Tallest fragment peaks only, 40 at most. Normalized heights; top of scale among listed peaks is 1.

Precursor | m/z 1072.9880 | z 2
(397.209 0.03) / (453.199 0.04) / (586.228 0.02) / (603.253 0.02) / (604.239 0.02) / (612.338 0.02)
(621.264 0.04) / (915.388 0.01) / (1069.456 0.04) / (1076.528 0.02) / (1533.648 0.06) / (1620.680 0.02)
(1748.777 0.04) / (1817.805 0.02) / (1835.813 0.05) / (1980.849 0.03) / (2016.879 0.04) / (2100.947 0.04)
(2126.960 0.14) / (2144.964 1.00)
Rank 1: TSSTSYNRGDSTFESKSYK
Estimated probability: 90%
Mods: none
Theoretical neutral mass: 2143.9658 Da
Explained intensity: 19%
Bond coverage: 5 of 18
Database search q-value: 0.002
Organism: Homo sapiens
Measured neutral mass: 2143.961 Da
Residues the ladder does not order: T1-D10, S11-E14, Y18-K19
Explained peaks: {"y3": 397.21, "y5": 612.34, "b10": 1069.46, "y9": 1076.53, "b14": 1533.65, "b15": 1620.68, "b16": 1748.78, "b17-H2O": 1817.81, "b17": 1835.81, "b18-H2O": 1980.85}

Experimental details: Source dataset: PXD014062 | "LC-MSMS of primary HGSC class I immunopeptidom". The sample under study is from Homo sapiens. Experimental condition: material: ovarian tumor tissue; clinical group: high-grade serous ovarian carcinoma; extract: MHC class I immunoprecipitated peptides (W6/32). The peptides were measured without protease digestion. MS used: Q Exactive HF.